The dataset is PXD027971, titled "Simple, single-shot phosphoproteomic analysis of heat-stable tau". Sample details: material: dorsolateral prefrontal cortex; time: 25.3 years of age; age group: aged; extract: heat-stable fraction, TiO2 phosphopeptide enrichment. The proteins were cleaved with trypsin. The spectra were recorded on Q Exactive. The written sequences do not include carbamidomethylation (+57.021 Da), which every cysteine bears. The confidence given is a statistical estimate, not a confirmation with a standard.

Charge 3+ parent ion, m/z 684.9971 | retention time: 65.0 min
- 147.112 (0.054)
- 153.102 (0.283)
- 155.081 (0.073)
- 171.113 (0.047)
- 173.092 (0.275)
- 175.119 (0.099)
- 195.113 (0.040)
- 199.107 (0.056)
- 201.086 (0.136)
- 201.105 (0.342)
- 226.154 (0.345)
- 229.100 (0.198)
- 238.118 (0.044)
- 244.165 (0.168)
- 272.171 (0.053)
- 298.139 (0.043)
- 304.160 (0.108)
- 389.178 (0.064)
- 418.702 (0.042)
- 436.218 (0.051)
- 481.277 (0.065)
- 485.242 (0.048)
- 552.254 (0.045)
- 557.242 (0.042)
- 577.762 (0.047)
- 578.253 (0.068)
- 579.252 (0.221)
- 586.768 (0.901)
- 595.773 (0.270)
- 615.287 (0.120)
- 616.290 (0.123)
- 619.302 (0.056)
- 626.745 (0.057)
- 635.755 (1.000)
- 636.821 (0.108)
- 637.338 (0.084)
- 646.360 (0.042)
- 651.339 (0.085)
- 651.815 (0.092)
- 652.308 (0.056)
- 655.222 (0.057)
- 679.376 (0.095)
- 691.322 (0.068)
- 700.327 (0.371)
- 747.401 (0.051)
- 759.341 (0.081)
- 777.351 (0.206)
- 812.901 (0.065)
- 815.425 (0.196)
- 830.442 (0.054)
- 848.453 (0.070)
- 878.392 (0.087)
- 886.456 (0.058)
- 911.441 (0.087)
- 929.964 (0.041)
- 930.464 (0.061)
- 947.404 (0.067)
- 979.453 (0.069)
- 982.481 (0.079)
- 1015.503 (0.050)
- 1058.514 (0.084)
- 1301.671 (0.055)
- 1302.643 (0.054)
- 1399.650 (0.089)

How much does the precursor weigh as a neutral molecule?
2051.969 Da, i.e. (m/z − 1.00728) × 3.

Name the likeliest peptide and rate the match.
AEPMPKPPPETTPTPGT(+79.97)PK, probability 99%

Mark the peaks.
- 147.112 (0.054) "y1"
- 153.102 (0.283) "n/a"
- 155.081 (0.073) "n/a"
- 171.113 (0.047) "n/a"
- 173.092 (0.275) "a2"
- 175.119 (0.099) "n/a"
- 195.113 (0.040) "n/a"
- 199.107 (0.056) "n/a"
- 201.086 (0.136) "b2"
- 201.105 (0.342) "n/a"
- 226.154 (0.345) "y2-H2O"
- 229.100 (0.198) "n/a"
- 238.118 (0.044) "n/a"
- 244.165 (0.168) "y2"
- 272.171 (0.053) "n/a"
- 298.139 (0.043) "b3"
- 304.160 (0.108) "n/a"
- 389.178 (0.064) "y7++"
- 418.702 (0.042) "n/a"
- 436.218 (0.051) "n/a"
- 481.277 (0.065) "y5-H3PO4"
- 485.242 (0.048) "n/a"
- 552.254 (0.045) "n/a"
- 557.242 (0.042) "n/a"
- 577.762 (0.047) "n/a"
- 578.253 (0.068) "n/a"
- 579.252 (0.221) "y5"
- 586.768 (0.901) "n/a"
- 595.773 (0.270) "n/a"
- 615.287 (0.120) "n/a"
- 616.290 (0.123) "n/a"
- 619.302 (0.056) "n/a"
- 626.745 (0.057) "n/a"
- 635.755 (1.000) "n/a"
- 636.821 (0.108) "n/a"
- 637.338 (0.084) "n/a"
- 646.360 (0.042) "n/a"
- 651.339 (0.085) "y13-H3PO4++"
- 651.815 (0.092) "n/a"
- 652.308 (0.056) "n/a"
- 655.222 (0.057) "n/a"
- 679.376 (0.095) "y7-H3PO4"
- 691.322 (0.068) "y13-H2O++"
- 700.327 (0.371) "y13++"
- 747.401 (0.051) "n/a"
- 759.341 (0.081) "y7-H2O"
- 777.351 (0.206) "y7"
- 812.901 (0.065) "y15++"
- 815.425 (0.196) "n/a"
- 830.442 (0.054) "n/a"
- 848.453 (0.070) "n/a"
- 878.392 (0.087) "y8"
- 886.456 (0.058) "n/a"
- 911.441 (0.087) "n/a"
- 929.964 (0.041) "n/a"
- 930.464 (0.061) "n/a"
- 947.404 (0.067) "n/a"
- 979.453 (0.069) "y9"
- 982.481 (0.079) "n/a"
- 1015.503 (0.050) "n/a"
- 1058.514 (0.084) "n/a"
- 1301.671 (0.055) "y13-H3PO4"
- 1302.643 (0.054) "n/a"
- 1399.650 (0.089) "y13"

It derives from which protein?
Zinc finger piccolo-type domain-containing protein (EGK_11633, G7MIM0, Macaca mulatta), residues 629 to 647 (not unique: other genes encoding it, 1).

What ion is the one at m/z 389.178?
For m/z 389.178, the assignment is y7++: the last 7 residues (PTPGTPK), charge 2+.

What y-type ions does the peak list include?
y1, y2, y5, y7, y8, y9, y13 and y15.